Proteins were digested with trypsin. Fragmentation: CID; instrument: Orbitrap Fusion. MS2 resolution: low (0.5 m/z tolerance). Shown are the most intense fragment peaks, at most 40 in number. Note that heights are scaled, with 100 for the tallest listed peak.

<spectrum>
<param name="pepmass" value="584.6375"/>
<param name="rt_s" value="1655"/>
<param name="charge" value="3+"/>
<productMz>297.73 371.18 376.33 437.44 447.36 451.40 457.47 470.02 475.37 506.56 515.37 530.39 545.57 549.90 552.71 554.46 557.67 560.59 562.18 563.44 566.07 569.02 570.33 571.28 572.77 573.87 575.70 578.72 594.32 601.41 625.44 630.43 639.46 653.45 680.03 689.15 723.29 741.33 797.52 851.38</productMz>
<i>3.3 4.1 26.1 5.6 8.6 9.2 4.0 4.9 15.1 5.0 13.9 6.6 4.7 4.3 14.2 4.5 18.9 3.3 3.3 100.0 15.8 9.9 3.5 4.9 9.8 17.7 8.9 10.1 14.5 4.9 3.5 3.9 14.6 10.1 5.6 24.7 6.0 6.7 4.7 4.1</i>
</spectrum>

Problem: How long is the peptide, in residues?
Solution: It contains 11 residues.

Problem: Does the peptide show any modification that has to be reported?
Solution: Yes, it has a TMT 6/10/11-plex tag on the N-terminus, carbamidomethylation on C6, oxidation on M9 and a TMT 6/10/11-plex tag on K11.

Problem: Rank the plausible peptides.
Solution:
1. [TMT6plex]-GIGHFC[Carbamidomethyl]QEM[Oxidation]AK[TMT6plex], 99%

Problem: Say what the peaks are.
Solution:
  376.33 y1+
  447.36 y2+
  851.38 y5+
  741.33 b5+
  371.18 b5++
  451.40 b6++
  515.37 b7++
  653.45 b9++
  689.15 b10++
  639.46 y8-H2O++
  594.32 y3+ or b4+
  578.72 precursor-H2O+++

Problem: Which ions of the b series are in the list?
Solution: b5, b6, b7, b9 and b10.

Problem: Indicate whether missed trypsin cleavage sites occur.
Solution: No missed cleavages.

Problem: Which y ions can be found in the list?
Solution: y1, y2 and y5.